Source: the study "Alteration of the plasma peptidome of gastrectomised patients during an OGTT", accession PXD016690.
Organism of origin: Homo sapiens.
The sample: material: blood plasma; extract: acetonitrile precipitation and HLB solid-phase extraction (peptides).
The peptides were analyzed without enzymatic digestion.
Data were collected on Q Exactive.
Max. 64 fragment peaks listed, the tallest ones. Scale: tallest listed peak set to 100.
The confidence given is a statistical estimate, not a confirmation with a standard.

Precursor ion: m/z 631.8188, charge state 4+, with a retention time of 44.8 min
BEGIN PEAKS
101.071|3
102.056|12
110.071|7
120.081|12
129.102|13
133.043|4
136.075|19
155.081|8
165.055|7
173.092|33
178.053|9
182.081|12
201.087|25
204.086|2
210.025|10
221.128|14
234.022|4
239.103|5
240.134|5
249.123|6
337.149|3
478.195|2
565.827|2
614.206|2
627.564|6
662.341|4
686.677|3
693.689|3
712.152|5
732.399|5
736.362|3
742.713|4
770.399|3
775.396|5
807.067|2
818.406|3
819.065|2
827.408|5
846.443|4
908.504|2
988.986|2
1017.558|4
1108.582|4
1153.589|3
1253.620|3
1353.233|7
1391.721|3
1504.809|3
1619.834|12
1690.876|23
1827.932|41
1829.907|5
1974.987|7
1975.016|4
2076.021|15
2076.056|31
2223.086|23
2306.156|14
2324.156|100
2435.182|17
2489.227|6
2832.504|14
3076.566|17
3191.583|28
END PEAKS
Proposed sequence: AETFTFHADIC[+57.0215]TLSEKERQIK 0.99
Mods: carbamidomethylation on C11
Calculated monoisotopic mass: 2523.2428 Da
Precursor error: +1.3 ppm
Intensity explained: 64%
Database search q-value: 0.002
Protein: Albumin (ALB, P02768)
Position in protein: 528-548
Species: Homo sapiens
Precursor neutral mass: 2523.246 Da
Residues the ladder does not order: C11-T12, S14-K21
Fragment matches: immonium Q = 101.071, immonium E = 102.056, immonium H = 110.071, immonium F = 120.081, y1-H2O = 129.102, immonium C(cam) = 133.043, a2 = 173.092, b2 = 201.087, int(TF-CO) = 221.128, int(TF) = 249.123, y9^2 = 565.827, prec-NH3^4 = 627.564, y19^3 = 775.396, y20^3 = 818.406, y8 = 1017.558, y19-H2O^2 = 1153.589, y11 = 1391.721, y12 = 1504.809, y13 = 1619.834, y14 = 1690.876, y15 = 1827.932, y16 = 1975.016, y17 = 2076.056, y18 = 2223.086, y19-H2O = 2306.156, y19 = 2324.156, y20-H2O = 2435.182